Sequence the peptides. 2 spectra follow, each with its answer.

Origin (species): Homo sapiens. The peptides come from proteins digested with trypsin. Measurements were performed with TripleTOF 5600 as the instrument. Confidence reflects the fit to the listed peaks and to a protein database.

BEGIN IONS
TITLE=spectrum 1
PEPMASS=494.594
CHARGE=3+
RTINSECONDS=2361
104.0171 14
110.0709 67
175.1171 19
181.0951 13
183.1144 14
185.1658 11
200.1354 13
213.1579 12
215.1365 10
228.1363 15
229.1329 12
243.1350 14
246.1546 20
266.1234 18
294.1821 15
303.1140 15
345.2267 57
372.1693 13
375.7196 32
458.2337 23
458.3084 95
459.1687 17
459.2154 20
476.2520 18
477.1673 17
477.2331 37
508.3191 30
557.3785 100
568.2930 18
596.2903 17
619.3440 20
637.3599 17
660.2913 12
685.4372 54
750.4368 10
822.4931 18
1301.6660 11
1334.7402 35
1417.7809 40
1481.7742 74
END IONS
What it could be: {"M[+15.9949]PC[+71.0371]QLHQVIVAR": "highly likely, 90%"}
Species: Homo sapiens | Neutral mass: 1480.760 Da
Peak identities: {"y1+": 175.1171, "y2+": 246.1546, "y3+": 345.2267, "y4+": 458.3084, "y5+": 557.3785, "y6+": 685.4372, "y7+": 822.4931, "y10++": 619.3440, "y11+": 1334.7402, "b5+": 660.2913, "y2-NH3+": 229.1329, "b5-CH4SO+": 596.2903, "prec+": 1481.7742, "int VI-CO": 185.1658, "int VI": 213.1579, "int QV": 228.1363, "int HQ": 266.1234, "int C[+71.0371]Q": 303.1140, "immonium H": 110.0709}

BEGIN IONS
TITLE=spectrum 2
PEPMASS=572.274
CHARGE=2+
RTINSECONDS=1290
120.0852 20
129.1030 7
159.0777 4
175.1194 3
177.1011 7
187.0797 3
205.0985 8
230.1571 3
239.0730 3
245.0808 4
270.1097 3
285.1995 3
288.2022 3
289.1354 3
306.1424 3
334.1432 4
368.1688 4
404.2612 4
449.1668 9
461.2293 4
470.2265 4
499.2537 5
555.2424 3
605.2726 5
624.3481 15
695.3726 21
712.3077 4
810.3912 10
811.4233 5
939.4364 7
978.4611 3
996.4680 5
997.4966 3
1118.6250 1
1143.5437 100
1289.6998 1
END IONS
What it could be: {"FGEDAGYTKR": "almost certain, 99%"}
Mods: none | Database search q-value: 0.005 | Species: Homo sapiens | Neutral mass: 1142.533 Da
Peak identities: {"y1+": 175.1194, "y3+": 404.2612, "y5+": 624.3481, "y6+": 695.3726, "y8+": 939.4364, "y8++": 470.2265, "y9+": 996.4680, "b2+": 205.0985, "b3+": 334.1432, "b4+": 449.1668, "y8-H2O++": 461.2293, "y9-H2O+": 978.4611, "a2+": 177.1011, "a3+": 306.1424, "prec+": 1143.5437}